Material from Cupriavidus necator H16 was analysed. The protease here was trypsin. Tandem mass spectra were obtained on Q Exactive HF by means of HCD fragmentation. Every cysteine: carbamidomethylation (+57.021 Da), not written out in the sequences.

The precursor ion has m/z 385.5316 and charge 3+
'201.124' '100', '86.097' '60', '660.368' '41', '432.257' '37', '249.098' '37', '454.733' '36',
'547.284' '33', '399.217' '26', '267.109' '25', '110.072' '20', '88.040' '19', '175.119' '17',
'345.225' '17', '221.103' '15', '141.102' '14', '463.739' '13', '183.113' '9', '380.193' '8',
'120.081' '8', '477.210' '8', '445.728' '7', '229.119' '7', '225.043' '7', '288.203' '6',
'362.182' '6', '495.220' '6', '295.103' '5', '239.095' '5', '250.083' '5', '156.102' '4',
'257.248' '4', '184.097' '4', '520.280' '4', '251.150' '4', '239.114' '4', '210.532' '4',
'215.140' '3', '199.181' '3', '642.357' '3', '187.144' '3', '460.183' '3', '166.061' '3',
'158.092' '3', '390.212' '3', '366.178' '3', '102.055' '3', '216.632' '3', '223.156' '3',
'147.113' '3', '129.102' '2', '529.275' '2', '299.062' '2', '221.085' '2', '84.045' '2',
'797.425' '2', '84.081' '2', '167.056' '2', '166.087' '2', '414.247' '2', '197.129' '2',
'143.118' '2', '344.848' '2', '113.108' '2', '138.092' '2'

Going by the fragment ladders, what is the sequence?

With a charge of 3+, the precursor at m/z 385.5316 amounts to 1153.573 Da as a neutral molecule.

The y series goes from the C-terminus, and its starting value is water plus a proton (19.018):
y1 175.119: +156.101 = R
y2 288.203: +113.084 = L/I
y3 345.225: +57.022 = G
y4 432.257: +87.032 = S
y5 547.284: +115.027 = D
y6 660.368: +113.084 = L/I
y7 797.425: +137.057 = H
Beyond the last y ion, up to the whole peptide (MH+): 357.16 = an unresolved gap

b series, reading in from the N-terminus, initial value a proton (1.007):
b2 229.119: +228.112 = a gap that may be D + L/I, or E + V, or M + P (this step gives no order)
b4 495.220: +266.101 = a gap that may be E + H (this step gives no order)

From b 229.119, y 797.425 and the neutral mass: 129.04 = E

That gives {228.112}EHLDSGLR; these steps do not settle the rest. L = Leu or Ile.

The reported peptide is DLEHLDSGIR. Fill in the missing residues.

The gap of 228.112 is DL, calculated 228.111.
Calculated mass 1153.573 Da; observed 1153.573 Da.

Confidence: 99%
Peak identities:
mz,ion
201.124,a2
86.097,L/I immonium
660.368,y6
432.257,y4
249.098,EH-H2O internal
454.733,y8-H2O++
547.284,y5
399.217,y7++
267.109,EH internal
110.072,H immonium
88.040,a1
175.119,y1
345.225,y3
463.739,y8++
380.193,LEH internal
477.210,b4-H2O
229.119,b2
288.203,y2
362.182,LEH-H2O internal
495.220,b4
520.280,y9++
251.150,HL internal
239.114,EH-CO internal
642.357,y6-H2O
158.092,y1-NH3
390.212,y7-H2O++
366.178,HLD internal
102.055,E immonium
216.632,y4++
223.156,HL-CO internal
529.275,y5-H2O
84.045,E-H2O immonium
797.425,y7
414.247,y4-H2O